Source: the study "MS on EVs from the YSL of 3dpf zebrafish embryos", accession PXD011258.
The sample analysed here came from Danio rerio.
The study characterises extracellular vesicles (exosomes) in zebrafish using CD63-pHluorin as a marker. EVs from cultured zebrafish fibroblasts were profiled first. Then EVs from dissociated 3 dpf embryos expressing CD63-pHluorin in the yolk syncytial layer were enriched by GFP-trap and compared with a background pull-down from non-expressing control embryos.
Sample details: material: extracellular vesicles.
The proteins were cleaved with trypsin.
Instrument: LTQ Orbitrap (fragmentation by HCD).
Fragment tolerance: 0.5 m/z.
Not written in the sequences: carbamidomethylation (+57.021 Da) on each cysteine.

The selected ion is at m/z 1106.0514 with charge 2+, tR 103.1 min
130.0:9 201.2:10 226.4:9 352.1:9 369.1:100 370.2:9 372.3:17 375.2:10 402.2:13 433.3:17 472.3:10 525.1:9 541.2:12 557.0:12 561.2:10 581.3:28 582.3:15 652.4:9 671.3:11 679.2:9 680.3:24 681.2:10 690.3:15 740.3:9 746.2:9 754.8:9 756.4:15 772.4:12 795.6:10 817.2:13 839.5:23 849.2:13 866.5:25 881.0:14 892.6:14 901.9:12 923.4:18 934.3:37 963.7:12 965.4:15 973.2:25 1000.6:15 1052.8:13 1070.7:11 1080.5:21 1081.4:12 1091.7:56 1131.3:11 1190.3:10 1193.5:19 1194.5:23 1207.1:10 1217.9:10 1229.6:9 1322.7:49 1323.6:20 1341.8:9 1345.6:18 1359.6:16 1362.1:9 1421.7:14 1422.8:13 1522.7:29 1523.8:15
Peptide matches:
* FGIDQQTVELDVADVPDPPR, confident
Mods: none
Elemental formula: C97H151N25O34
Matched intensity: 48%
Bonds covered: 13 of 19
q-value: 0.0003
Source protein: Titin isoform X1 (ttn.1, A0AC58GHJ4)
Protein's organism: Danio rerio
Residues the ladder does not order: F1-D4, P16-D17, P18-R20
Peak identities:
- 369.1: y3 +PPR
- 581.3: y5 +PD
- 680.3: y6 +V
- 795.6: y7 +D
- 866.5: y8 +A
- 965.4: y9 +V
- 1080.5: y10 +D
- 1193.5: y11 +L
- 1322.7: y12 +E
- 1421.7: y13 +V
- 1522.7: y14 +T
- 433.3: b4
- 561.2: b5 +Q
- 1345.6: b12
- 352.1: y3-NH3
- 671.3: b6-H2O
- 772.4: b7-H2O
- 1000.6: b9-H2O
- 1229.6: b11-NH3
- 370.2: y3 iso1
- 681.2: y6 iso1
- 1081.4: y10 iso1
- 1323.6: y12 iso1
- 1422.8: y13 iso1
- 1523.8: y14 iso1